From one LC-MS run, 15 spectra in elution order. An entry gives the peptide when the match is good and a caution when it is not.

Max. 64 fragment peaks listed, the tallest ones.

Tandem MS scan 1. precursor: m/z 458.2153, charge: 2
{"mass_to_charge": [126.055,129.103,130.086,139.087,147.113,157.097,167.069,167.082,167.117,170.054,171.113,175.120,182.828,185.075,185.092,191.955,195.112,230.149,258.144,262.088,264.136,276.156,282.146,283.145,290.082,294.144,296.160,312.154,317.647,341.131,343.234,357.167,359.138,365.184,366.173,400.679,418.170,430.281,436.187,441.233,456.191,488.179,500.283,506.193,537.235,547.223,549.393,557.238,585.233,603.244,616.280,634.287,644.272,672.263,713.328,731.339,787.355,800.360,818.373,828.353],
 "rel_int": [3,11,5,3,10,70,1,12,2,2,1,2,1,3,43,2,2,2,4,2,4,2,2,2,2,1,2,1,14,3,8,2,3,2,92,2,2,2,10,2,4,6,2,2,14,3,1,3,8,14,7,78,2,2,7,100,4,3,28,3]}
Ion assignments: y1 +K = 147.113; y2 +E = 276.156; y3 +C[Carbamidomethyl] = 436.187; y4 +T = 537.235; y5 +P = 634.287; y5 2+ = 317.647; y6 +P = 731.339; y6 2+ = 366.173; y7 +S = 818.373; b2 +PS = 185.092; b3 +P = 282.146; y1-H2O = 129.103; y1-NH3 = 130.086; y2-H2O = 258.144; y5-H2O = 616.280; y6-H2O = 713.328; y6-H2O 2+ = 357.167; y7-H2O = 800.360; b2-H2O = 167.082; b3-H2O = 264.136; a2 = 157.097; int(PP-CO) = 167.117; int(PP) = 195.112; int(TC[Carbamidomethyl]) = 262.088; int(C[Carbamidomethyl]E) = 290.082; int(PPT) = 296.160; int(PTC[Carbamidomethyl]-H2O) = 341.131; int(PTC[Carbamidomethyl]) = 359.138; int(PPTC[Carbamidomethyl]) = 456.191; int(PTC[Carbamidomethyl]E) = 488.179; int(PPTC[Carbamidomethyl]E) = 585.233
First choice: PSPPTC[Carbamidomethyl]EK
Estimated probability: 99%
Elemental formula: C38H62N10O14S
Mass error: -0.8 ppm
Matched intensity: 88%
Source protein: C4b-binding protein alpha chain (C4BPA, P04003)

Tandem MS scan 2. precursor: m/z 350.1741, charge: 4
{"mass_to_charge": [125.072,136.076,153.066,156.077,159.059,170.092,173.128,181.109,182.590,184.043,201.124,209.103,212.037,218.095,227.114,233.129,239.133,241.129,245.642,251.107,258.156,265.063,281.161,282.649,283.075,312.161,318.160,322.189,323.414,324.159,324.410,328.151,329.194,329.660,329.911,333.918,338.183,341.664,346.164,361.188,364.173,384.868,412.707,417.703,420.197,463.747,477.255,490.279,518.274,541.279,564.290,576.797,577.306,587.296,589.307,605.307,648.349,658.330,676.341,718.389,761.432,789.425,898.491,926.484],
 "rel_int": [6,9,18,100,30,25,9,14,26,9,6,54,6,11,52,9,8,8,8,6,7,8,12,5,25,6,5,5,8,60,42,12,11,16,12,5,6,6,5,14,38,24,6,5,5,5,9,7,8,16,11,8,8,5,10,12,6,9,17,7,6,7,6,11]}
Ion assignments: y1 +H = 156.077; y2 +A = 227.114; y3 +H = 364.173; y3 2+ = 182.590; y4 +I = 477.255; y4 2+ = 239.133; y5 +S = 564.290; y5 2+ = 282.649; y7 2+ +PY = 412.707; y9 2+ +TR = 541.279; y9 3+ = 361.188; y10 2+ +A = 576.797; y10 3+ = 384.868; b7 2+ = 417.703; y2-H2O = 209.103; y3-H2O = 346.164; a2 = 218.095; int(IHA) = 322.189; int(ATR) = 329.194; int(SIH) = 338.183; int(TRPY) = 518.274; Y immonium = 136.076
First choice: NMATRPYSIHAH
Estimated probability: 99%
Elemental formula: C60H92N20O17S
Mass error: +0.2 ppm
Matched intensity: 46%
Source protein: Ceruloplasmin (CP, P00450)

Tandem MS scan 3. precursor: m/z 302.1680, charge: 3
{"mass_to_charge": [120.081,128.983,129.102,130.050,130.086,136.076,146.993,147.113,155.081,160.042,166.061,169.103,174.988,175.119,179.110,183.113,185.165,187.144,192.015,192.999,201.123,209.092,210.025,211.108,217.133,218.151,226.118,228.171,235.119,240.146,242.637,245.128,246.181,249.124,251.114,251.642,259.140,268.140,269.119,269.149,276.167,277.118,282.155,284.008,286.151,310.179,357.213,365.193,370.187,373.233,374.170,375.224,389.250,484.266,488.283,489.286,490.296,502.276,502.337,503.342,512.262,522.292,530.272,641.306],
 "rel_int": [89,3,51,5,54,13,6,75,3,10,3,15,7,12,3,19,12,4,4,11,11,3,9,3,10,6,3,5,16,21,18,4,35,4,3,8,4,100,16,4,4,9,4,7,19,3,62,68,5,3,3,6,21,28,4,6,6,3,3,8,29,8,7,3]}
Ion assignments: y1 +K = 147.113; y2 +V = 246.181; y3 +E = 375.224; y4 +F = 522.292; y5 2+ +P = 310.179; b2 +ER = 286.151; b4 +PF = 530.272; y1-H2O = 129.102; y1-NH3 = 130.086; y2-H2O = 228.171; y3-H2O = 357.213; y3-H2O 2+ = 179.110; b2-H2O = 268.140; b3-H2O = 365.193; b4-H2O = 512.262; b5-H2O = 641.306; a4 = 502.276; int(PF-CO) = 217.133; int(PF) = 245.128; int(FE-CO) = 249.124; int(FE) = 277.118; int(PFE) = 374.170; F immonium = 120.081
First choice: ERPFEVK
Estimated probability: 99%
Elemental formula: C41H65N11O12
Mass error: +0.8 ppm
Matched intensity: 65%
Source protein: Alpha-1-antitrypsin (SERPINA1, P01009)

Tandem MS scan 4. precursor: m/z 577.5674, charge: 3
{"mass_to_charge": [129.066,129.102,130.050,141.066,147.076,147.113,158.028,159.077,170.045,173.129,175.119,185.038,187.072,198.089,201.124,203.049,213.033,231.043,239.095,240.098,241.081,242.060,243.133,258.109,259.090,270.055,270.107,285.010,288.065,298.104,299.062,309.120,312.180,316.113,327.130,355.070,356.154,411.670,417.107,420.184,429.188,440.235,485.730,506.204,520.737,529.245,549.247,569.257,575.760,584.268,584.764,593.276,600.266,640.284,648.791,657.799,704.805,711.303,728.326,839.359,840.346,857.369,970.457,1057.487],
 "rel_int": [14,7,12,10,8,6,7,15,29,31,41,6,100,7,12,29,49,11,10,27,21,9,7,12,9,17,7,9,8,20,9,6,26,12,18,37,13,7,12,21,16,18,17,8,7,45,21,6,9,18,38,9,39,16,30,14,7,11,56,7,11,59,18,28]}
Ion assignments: y1 +R = 175.119; y2 +H = 312.180; y3 +Q = 440.235; y4 +C[Carbamidomethyl] = 600.266; y5 +Q = 728.326; y6 +E = 857.369; y6 2+ = 429.188; y7 +L = 970.457; y7 2+ = 485.730; y8 +S = 1057.487; y8 2+ = 529.245; y9 2+ +Q = 593.276; y10 2+ +E = 657.799; b2 +C[Pyro-carbamidomethyl]S = 231.043; b3 +G = 288.065; b4 +E = 417.107; y5-NH3 = 711.303; y5-NH3 2+ = 356.154; y6-H2O = 839.359; y6-NH3 = 840.346; y6-H2O 2+ = 420.184; y8-NH3 2+ = 520.737; y9-H2O 2+ = 584.268; y9-NH3 2+ = 584.764; y10-H2O 2+ = 648.791; b2-H2O = 213.033; b3-H2O = 270.055; a2 = 203.049; int(GE-CO) = 159.077; int(SL-CO) = 173.129; int(GE) = 187.072; int(SL) = 201.124; int(EQ-H2O) = 240.098; int(EE-H2O) = 241.081; int(LE) = 243.133; int(EQ) = 258.109; int(EE) = 259.090; int(GEE-H2O) = 298.104; int(GEE) = 316.113
First choice: C[Pyro-carbamidomethyl]SGEEQSLEQC[Carbamidomethyl]QHR
Estimated probability: 75%
Other candidates: another sequence or form (prob. 25%)

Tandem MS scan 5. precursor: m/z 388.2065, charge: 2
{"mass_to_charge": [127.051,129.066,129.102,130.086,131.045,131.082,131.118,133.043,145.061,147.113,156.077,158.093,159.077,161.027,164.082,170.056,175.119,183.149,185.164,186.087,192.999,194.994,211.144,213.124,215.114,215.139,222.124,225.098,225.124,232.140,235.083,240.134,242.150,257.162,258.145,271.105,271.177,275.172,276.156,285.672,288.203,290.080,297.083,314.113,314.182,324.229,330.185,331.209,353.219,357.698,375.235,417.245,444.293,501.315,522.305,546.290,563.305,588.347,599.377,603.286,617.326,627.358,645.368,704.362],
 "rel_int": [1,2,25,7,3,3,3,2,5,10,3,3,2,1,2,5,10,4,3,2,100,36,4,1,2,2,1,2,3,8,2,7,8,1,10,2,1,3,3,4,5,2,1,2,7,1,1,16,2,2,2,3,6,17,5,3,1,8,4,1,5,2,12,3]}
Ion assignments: y1 +R = 175.119; y2 +G = 232.140; y3 +V = 331.209; y4 +L = 444.293; y5 +G = 501.315; y6 +S = 588.347; y7 +G = 645.368; b1 +[Carbamyl]-S = 131.045; y1-NH3 = 158.093; y2-NH3 = 215.114; y3-NH3 = 314.182; y6-H2O 2+ = 285.672; y7-H2O = 627.358; b2-H2O = 170.056; b4-H2O = 314.113; int(SGL-H2O) = 240.134; int(SGL) = 258.145
First choice: [Carbamyl]-SGSGLVGR
Estimated probability: 90%
Elemental formula: C30H54N12O12
Mass error: +0.0 ppm
Matched intensity: 30%
Source protein: Clusterin (CLU, P10909)

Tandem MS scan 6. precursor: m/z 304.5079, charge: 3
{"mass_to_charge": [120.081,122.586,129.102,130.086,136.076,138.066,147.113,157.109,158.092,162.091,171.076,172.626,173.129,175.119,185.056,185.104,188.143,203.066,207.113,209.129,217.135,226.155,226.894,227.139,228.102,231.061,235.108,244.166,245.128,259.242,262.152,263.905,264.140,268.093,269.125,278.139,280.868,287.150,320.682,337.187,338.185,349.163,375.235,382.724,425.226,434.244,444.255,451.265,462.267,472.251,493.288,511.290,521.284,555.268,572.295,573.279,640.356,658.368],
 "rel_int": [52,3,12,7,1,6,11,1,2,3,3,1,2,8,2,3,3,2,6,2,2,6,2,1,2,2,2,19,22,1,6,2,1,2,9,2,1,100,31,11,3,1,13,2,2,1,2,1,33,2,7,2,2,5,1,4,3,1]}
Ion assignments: y1 +K = 147.113; y2 +P = 244.166; y2 2+ = 122.586; y5 +D[Dehydrated]GL = 511.290; y7 2+ +RP = 382.724; b5 = 555.268; b5 2+ = 278.139; y1-H2O = 129.102; y1-NH3 = 130.086; y2-H2O = 226.155; y2-NH3 = 227.139; b2-NH3 = 287.150; F immonium = 120.081
First choice: FRPD[Dehydrated]GLPK
Estimated probability: 85%
Other candidates: another sequence or form (prob. 15%)
Elemental formula: C43H66N12O10
Mass error: -0.7 ppm
Matched intensity: 50%
Source protein: Serum amyloid A-4 protein (SAA4, P35542)

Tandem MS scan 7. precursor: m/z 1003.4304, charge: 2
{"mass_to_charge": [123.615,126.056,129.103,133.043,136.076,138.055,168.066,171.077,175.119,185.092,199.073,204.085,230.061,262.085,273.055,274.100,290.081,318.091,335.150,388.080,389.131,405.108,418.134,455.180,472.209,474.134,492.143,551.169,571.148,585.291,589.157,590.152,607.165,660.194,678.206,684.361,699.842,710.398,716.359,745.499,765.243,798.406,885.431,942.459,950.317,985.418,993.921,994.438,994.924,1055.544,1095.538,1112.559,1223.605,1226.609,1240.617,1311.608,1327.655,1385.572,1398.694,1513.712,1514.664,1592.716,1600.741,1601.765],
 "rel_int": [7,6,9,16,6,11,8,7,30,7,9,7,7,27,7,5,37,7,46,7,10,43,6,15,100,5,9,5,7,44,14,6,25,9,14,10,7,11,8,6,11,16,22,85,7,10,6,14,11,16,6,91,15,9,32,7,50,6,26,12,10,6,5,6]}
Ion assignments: y1 +R = 175.119; y2 +C[Carbamidomethyl] = 335.150; y3 +H = 472.209; y4 +I = 585.291; y5 +V = 684.361; y6 +N = 798.406; y7 +S = 885.431; y8 +G = 942.459; y9 +L = 1055.544; y10 +G = 1112.559; y11 +Q = 1240.617; y12 +S = 1327.655; y13 +A = 1398.694; y13 2+ = 699.842; y14 +D = 1513.712; y15 +S = 1600.741; b2 +C[Carbamidomethyl]E = 290.081; b3 +D = 405.108; b4 +S = 492.143; b5 +D = 607.165; b6 +A = 678.206; b7 +S = 765.243; b9 +QG = 950.317; y3-NH3 = 455.180; y10-NH3 = 1095.538; y11-NH3 = 1223.605; b4-H2O = 474.134; b5-H2O = 589.157; b6-H2O = 660.194; a1 = 133.043; a2 = 262.085; prec-H2O 2+ = 993.921; int(DSD) = 318.091; int(DSDA) = 389.131
First choice: C[Carbamidomethyl]EDSDASQGLGSNVIHC[Carbamidomethyl]R with an M+1 precursor
Estimated probability: 99%
Elemental formula: C77H125N27O32S2
Matched intensity: 79%
Source protein: Pappalysin-1 (PAPPA, Q13219)

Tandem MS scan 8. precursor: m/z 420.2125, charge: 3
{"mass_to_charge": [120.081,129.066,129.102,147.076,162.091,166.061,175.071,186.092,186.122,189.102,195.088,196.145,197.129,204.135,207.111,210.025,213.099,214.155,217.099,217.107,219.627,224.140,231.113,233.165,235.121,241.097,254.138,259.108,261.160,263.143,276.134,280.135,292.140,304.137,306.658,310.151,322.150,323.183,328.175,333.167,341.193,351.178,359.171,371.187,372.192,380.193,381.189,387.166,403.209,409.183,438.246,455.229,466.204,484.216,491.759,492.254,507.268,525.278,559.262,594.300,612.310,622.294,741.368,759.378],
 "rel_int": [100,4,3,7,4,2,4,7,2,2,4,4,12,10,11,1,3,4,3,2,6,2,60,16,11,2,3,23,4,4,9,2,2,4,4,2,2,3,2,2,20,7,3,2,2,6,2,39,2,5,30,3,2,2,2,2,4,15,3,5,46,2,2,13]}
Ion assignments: y2 +GK = 204.135; y3 +H = 341.193; y4 +P = 438.246; y4 2+ = 219.627; y5 +S = 525.278; y5 2+ = 263.143; y6 +S = 612.310; y6 2+ = 306.658; y7 +F = 759.378; y7 2+ = 380.193; b2 +[Glu->pyro-Glu]-EF = 259.108; b3 +Q = 387.166; y1-H2O = 129.102; y2-H2O = 186.122; y3-H2O = 323.183; y5-H2O = 507.268; y5-H2O 2+ = 254.138; y6-H2O = 594.300; y7-H2O = 741.368; y7-H2O 2+ = 371.187; y9-H2O 2+ = 491.759; y9-NH3 2+ = 492.254; b2-H2O = 241.097; a2 = 231.113; a3 = 359.171; int(SS-CO) = 147.076; int(SS) = 175.071; int(HG) = 195.088; int(LF-CO) = 233.165; int(PH) = 235.121; int(LF) = 261.160; int(FQ) = 276.134; int(PHG) = 292.140; int(SPH) = 322.150; int(SSPH) = 409.183; F immonium = 120.081
First choice: [Glu->pyro-Glu]-EFQLFSSPHGK
Estimated probability: 75%
Other candidates: another sequence or form (prob. 25%)

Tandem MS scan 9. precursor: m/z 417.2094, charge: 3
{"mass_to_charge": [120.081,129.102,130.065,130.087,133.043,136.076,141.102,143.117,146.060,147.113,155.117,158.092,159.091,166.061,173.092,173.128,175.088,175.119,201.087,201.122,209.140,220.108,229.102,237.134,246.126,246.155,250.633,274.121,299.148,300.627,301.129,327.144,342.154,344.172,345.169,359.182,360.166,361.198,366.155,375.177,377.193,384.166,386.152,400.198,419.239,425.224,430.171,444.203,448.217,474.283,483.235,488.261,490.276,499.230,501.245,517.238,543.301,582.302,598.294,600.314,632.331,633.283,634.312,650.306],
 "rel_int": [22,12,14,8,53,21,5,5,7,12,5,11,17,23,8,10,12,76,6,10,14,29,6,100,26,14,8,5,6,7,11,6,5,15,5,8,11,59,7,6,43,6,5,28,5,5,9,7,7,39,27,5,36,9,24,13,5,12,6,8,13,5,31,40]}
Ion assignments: y1 +R = 175.119; y2 +W[Oxidation] = 377.193; y3 +I = 490.276; y4 +C[Carbamidomethyl] = 650.306; b2 +VH = 237.134; b3 +Y = 400.198; b4 +T = 501.245; b5 +V = 600.314; y1-NH3 = 158.092; y2-H2O = 359.182; y2-NH3 = 360.166; y4-NH3 = 633.283; b4-H2O = 483.235; b5-H2O = 582.302; a2 = 209.140; int(TV-CO) = 173.128; int(TV) = 201.122; int(C[Carbamidomethyl]I-CO) = 246.126; int(C[Carbamidomethyl]I) = 274.121; int(HY) = 301.129; C(cam) immonium = 133.043; Y immonium = 136.076; W immonium = 159.091
First choice: VHYTVC[Carbamidomethyl]IW[Oxidation]R
Estimated probability: 75%
Other candidates: another sequence or form (prob. 25%)

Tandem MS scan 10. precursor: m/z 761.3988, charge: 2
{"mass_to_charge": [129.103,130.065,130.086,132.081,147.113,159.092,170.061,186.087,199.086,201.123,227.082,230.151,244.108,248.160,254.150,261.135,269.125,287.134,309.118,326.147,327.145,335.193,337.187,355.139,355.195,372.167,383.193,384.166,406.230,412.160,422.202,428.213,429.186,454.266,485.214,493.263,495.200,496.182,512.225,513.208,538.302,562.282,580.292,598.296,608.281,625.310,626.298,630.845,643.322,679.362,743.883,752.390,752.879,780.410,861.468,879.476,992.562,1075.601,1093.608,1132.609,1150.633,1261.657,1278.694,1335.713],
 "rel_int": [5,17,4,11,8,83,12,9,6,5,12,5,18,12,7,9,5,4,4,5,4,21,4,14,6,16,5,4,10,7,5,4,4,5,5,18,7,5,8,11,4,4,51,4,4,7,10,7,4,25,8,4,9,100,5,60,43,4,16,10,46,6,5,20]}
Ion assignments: y1 +K = 147.113; y2 +T = 248.160; y3 +S = 335.193; y4 +A = 406.230; y5 +S = 493.263; y6 +S = 580.292; y7 +V = 679.362; y8 +T = 780.410; y9 +V = 879.476; y10 +L = 992.562; y11 +T = 1093.608; y12 +G = 1150.633; y13 +Q = 1278.694; y14 +G = 1335.713; b2 +WG = 244.108; b3 +Q = 372.167; b4 +G = 429.186; b6 +TL = 643.322; y1-H2O = 129.103; y1-NH3 = 130.086; y2-H2O = 230.151; y6-H2O = 562.282; y9-H2O = 861.468; y11-H2O = 1075.601; y11-H2O 2+ = 538.302; y13-NH3 = 1261.657; y13-H2O 2+ = 630.845; b3-NH3 = 355.139; b4-NH3 = 412.160; b5-H2O = 512.225; b5-NH3 = 513.208; b6-H2O = 625.310; b6-NH3 = 626.298; prec-H2O 2+ = 752.390; prec-NH3 2+ = 752.879; int(GQ) = 186.087; int(VT) = 201.123; int(QGT-H2O) = 269.125; int(QGT) = 287.134; W immonium = 159.092
First choice: WGQGTLVTVSSASTK
Estimated probability: 99%
Elemental formula: C66H108N18O23
Mass error: -0.3 ppm
Matched intensity: 81%
Source protein: Immunoglobulin gamma-1 heavy chain (P0DOX5)

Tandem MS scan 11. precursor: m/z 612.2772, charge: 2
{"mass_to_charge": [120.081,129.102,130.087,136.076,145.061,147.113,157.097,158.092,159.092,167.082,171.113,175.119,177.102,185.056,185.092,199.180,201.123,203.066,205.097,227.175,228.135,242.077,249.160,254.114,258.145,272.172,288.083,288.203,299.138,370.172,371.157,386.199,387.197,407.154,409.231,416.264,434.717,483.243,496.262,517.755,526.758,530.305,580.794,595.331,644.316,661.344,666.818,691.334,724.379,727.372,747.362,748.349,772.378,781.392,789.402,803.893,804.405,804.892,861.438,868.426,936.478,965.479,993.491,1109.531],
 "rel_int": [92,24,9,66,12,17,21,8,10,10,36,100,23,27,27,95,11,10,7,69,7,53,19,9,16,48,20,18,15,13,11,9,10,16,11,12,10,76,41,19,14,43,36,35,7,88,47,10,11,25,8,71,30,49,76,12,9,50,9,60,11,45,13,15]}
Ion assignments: y1 +R = 175.119; y2 +L = 288.203; y3 +Q = 416.264; y4 +N = 530.305; y5 +M = 661.344; y6 +Q = 789.402; y7 +F = 936.478; y8 +G = 993.491; b3 +[Formyl]-DSG = 288.083; y1-NH3 = 158.092; y5-NH3 = 644.316; y6-NH3 = 772.378; a2 = 203.066; F immonium = 120.081
First choice: [Formyl]-DSGFQMNQLR
Estimated probability: 60%
Other candidates: DS[Formyl]GFQMNQLR (prob. 20%); another sequence or form (prob. 20%)

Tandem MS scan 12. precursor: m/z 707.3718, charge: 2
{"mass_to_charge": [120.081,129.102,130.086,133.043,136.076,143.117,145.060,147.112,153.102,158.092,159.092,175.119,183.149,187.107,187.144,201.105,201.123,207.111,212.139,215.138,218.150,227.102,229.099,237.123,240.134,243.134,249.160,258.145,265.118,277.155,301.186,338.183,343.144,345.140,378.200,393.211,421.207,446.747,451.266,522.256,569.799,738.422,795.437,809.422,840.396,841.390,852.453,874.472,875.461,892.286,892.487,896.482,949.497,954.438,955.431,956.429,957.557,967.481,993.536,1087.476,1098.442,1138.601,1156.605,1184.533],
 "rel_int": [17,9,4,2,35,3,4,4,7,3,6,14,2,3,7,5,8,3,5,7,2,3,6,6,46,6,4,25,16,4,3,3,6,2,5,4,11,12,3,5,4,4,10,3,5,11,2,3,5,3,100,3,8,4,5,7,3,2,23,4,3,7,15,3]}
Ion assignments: y1 +R = 175.119; y2 +Y = 338.183; y3 +L = 451.266; y6 +STV = 738.422; y7 +G = 795.437; y8 +P = 892.487; y8 2+ = 446.747; y9 +T = 993.536; y10 +Y = 1156.605; b1 +[Carbamyl]-T = 145.060; b2 +I = 258.145; b3 +Y = 421.207; b4 +T = 522.256; y1-NH3 = 158.092; y8-H2O = 874.472; y8-NH3 = 875.461; y10-H2O 2+ = 569.799; b2-H2O = 240.134; a3 = 393.211; int(TV) = 201.123; int(YT-CO) = 237.123; int(IY-CO) = 249.160; int(YT) = 265.118; int(IY) = 277.155; int(IYT) = 378.200; Y immonium = 136.076
First choice: [Carbamyl]-TIYTPGSTVLYR
Estimated probability: 90%
Elemental formula: C64H100N16O20
Mass error: -0.7 ppm
Matched intensity: 67%

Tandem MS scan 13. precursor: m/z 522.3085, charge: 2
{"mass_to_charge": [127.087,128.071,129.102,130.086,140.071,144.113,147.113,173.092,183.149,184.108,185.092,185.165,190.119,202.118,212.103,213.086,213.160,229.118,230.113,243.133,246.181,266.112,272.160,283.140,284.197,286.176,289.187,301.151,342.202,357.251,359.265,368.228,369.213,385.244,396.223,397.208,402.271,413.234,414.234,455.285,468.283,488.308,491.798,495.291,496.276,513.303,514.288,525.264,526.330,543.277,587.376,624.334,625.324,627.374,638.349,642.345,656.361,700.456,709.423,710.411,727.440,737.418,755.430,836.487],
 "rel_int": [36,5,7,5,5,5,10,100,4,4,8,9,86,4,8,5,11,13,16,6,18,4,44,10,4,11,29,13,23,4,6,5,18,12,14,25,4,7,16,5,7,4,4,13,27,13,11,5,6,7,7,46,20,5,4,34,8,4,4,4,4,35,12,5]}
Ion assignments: y1 +K = 147.113; b2 +EL = 243.133; b3 +K[Carbamyl] = 414.234; b4 +E = 543.277; b5 +L = 656.361; y1-H2O = 129.102; y1-NH3 = 130.086; b3-H2O = 396.223; b3-NH3 = 397.208; b4-H2O = 525.264; b5-H2O = 638.349; prec-H2O 2+ = 513.303
First choice: ELK[Carbamyl]ELIQK
Estimated probability: 20%
Other candidates: ELK[Carbamyl]ELLQK (prob. 20%); another sequence or form (prob. 60%)

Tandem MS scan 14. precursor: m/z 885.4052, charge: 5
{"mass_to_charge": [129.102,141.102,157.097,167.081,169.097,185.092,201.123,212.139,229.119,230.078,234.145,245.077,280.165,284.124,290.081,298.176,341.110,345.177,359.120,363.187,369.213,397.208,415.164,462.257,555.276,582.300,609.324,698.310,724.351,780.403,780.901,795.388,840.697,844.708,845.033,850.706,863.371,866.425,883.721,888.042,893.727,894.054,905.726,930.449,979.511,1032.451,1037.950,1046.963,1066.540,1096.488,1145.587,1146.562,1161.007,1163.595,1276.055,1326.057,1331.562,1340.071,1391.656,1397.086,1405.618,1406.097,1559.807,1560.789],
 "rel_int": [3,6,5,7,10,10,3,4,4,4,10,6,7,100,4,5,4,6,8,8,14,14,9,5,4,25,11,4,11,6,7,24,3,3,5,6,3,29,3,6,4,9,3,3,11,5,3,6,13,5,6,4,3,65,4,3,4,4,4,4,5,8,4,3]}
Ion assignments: y2 +SK = 234.145; y3 +E = 363.187; y4 +V = 462.257; y5 +F = 609.324; y6 +D = 724.351; y7 +A = 795.388; y8 +A = 866.425; y9 +L = 979.511; y10 +S = 1066.540; y11 +P = 1163.595; y11 2+ = 582.300; y15 = 1559.807; y15 2+ = 780.403; b2 +EC[Carbamidomethyl] = 290.081; y1-H2O = 129.102; y3-H2O = 345.177; y11-H2O = 1145.587; y11-NH3 = 1146.562; int(PA-CO) = 141.102; int(PS-CO) = 157.097; int(PS-H2O) = 167.081; int(PA) = 169.097; int(PS) = 185.092; int(SL) = 201.123; int(EV) = 229.119; int(ND) = 230.078; int(DE) = 245.077; int(LPS-H2O) = 280.165; int(PAD) = 284.124; int(LPS) = 298.176; int(END-H2O) = 341.110; int(END) = 359.120; int(PSLA) = 369.213; int(PADL) = 397.208; int(MPAD) = 415.164; int(PSLAAD) = 555.276; y15 2+ 13C = 780.901
First choice: EC[Carbamidomethyl]C[Carbamidomethyl]EK[Hex]PLLEKSHC[Carbamidomethyl]IAEVENDEMPADLPSLAADFVESK
Estimated probability: 20%
Other candidates: EC[Carbamidomethyl]C[Carbamidomethyl]EKPLLEK[Hex]SHC[Carbamidomethyl]IAEVENDEMPADLPSLAADFVESK (prob. 15%); another sequence or form (prob. 65%)

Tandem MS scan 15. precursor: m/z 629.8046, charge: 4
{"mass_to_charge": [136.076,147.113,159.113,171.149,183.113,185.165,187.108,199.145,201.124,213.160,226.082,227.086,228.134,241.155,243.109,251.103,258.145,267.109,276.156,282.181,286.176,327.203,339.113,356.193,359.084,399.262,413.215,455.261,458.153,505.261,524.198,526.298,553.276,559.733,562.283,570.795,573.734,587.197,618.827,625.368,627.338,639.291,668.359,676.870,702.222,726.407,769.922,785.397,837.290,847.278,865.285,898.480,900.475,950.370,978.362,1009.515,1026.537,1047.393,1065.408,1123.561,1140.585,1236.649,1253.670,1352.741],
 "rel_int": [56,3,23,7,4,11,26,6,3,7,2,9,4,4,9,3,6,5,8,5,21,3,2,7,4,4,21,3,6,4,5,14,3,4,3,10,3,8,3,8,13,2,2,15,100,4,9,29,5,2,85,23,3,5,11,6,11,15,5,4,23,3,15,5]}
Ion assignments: y1 +K = 147.113; y2 +E = 276.156; y3 +H = 413.215; y4 +L = 526.298; y5 +V = 625.368; y6 +C[Carbamidomethyl] = 785.397; y7 +L = 898.480; y8 +Q = 1026.537; y9 +N = 1140.585; y9 2+ = 570.795; y10 +L = 1253.670; y10 2+ = 627.338; y11 +V = 1352.741; y11 2+ = 676.870; y12 2+ +V = 726.407; y13 2+ +S = 769.922; b6 = 702.222; b7 +Y = 865.285; b8 +L = 978.362; b9 +S = 1065.408; y2-H2O = 258.145; y8-NH3 = 1009.515; y8-NH3 2+ = 505.261; y9-NH3 = 1123.561; y9-NH3 2+ = 562.283; y10-NH3 = 1236.649; y10-NH3 2+ = 618.827; y11-NH3 2+ = 668.359; b2-H2O = 227.086; b4-H2O = 458.153; b5-H2O = 587.197; b7-H2O = 847.278; b9-H2O = 1047.393; a7 = 837.290; a8 = 950.370; int(SV-CO) = 159.113; int(VV-CO) = 171.149; int(LS-H2O) = 183.113; int(VL-CO) = 185.165; int(SV) = 187.108; int(VV) = 199.145; int(LS) = 201.124; int(VL) = 213.160; int(LN) = 228.134; int(NQ) = 243.109; int(HE) = 267.109; int(SVV) = 286.176; int(VLN) = 327.203; int(LNQ) = 356.193; int(LSVV) = 399.262; int(VLNQ) = 455.261; Y immonium = 136.076
First choice: M[Oxidation]PC[Carbamidomethyl]AED[Dehydrated]YLSVVLNQLC[Carbamidomethyl]VLHEK
Estimated probability: 30%
Other candidates: M[Oxidation]PC[Carbamidomethyl]AE[Dehydrated]DYLSVVLNQLC[Carbamidomethyl]VLHEK (prob. 30%); another sequence or form (prob. 40%)

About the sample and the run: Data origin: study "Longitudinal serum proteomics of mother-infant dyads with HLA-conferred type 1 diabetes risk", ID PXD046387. The analysed material came from Homo sapiens. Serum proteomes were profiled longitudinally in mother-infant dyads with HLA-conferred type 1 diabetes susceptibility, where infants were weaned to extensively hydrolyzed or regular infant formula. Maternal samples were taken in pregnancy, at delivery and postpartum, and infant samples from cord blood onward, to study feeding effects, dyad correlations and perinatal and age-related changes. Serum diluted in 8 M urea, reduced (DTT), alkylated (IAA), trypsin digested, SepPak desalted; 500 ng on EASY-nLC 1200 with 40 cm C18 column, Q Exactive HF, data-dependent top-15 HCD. Experimental condition: material: serum; clinical group: HLA-conferred type 1 diabetes risk; time: time of delivery. Protease used: trypsin. The instrument was Q Exactive HF, and the fragmentation method was HCD.